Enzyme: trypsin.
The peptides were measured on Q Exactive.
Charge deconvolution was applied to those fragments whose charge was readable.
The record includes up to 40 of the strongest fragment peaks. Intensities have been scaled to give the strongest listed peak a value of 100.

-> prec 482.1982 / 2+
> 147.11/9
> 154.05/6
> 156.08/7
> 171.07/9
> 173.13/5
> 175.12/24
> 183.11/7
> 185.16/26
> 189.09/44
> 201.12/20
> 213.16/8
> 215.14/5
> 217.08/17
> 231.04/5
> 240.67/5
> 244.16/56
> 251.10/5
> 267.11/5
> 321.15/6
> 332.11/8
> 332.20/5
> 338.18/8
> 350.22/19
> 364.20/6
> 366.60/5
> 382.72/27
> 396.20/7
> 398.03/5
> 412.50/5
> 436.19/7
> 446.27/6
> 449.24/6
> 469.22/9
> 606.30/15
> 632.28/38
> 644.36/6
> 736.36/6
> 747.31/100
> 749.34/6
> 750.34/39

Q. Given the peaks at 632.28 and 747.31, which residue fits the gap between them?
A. For a gap of 115.03, the match is aspartate (D), with residue mass 115.03.

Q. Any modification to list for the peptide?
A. No modification to report.

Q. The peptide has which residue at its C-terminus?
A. R = arginine.

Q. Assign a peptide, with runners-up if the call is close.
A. SEDYMYR (99%)

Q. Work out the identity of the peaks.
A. y1+ (175.12), a2+ (189.09), b2+ (217.08), y2-NH3+ (321.15), b3+ (332.11), y2+ (338.18), y3+ (469.22), y4+ (632.28), y5+ (747.31)

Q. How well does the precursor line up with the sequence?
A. The error is +1.5 ppm, given a calculated m/z of 482.1975.

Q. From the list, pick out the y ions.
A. y1, y2, y3, y4 and y5.

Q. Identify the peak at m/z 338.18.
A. The signal at m/z 338.18 is annotated y2+: the last 2 residues (YR), charge 1+.

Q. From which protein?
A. Paired amphipathic helix protein Sin3a (SIN3A, Q96ST3), residues 1182 to 1188; number of other genes with the same peptide: 1.